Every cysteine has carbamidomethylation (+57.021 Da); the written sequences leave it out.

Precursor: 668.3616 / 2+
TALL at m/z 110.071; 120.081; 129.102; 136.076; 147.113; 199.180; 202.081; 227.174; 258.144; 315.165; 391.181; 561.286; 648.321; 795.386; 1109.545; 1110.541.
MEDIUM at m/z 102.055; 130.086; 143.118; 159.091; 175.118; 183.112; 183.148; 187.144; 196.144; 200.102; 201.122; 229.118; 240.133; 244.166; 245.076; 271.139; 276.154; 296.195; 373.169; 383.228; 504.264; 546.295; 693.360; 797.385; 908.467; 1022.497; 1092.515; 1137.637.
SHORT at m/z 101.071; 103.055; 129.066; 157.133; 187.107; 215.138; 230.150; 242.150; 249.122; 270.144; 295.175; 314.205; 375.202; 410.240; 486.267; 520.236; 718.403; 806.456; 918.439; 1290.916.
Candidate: LLSNLFSGLDEK
Probability correct: 99%
Mods: none
Calculated monoisotopic mass: 1334.7082 Da
Precursor mass error: +0.3 ppm
Explained intensity: 76%
Bond coverage: 10 of 11
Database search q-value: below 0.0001
Protein match: EIF3M (MEDL_783, A0A8S3PUC6)
Location: 50-61
Matched peaks: E immonium (102.055) | F immonium (120.081) | y1-H2O (129.102) | y1-NH3 (130.086) | y1 (147.113) | int(LS-H2O) (183.112) | a2 (199.180) | int(LS) (201.122) | int(SN) (202.081) | b2 (227.174) | int(LD) (229.118) | int(DE) (245.076) | y2-H2O (258.144) | y2 (276.154) | b3-H2O (296.195) | b3 (314.205) | int(LSN) (315.165) | y3-H2O (373.169) | int(NLF) (375.202) | y3 (391.181) | b4-H2O (410.240) | y4 (504.264) | y5 (561.286) | y6 (648.321) | y7 (795.386) | y8 (908.467) | y10-NH3 (1092.515) | y10 (1109.545) | y10 M+1 (1110.541)

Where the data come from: Organism: Mytilus edulis. Conditions of this sample: material: digestive gland mitochondria; extract: phosphoprotein enrichment; treatment: normoxic control. Digestion of the proteins employed trypsin. Source instrument: Q Exactive.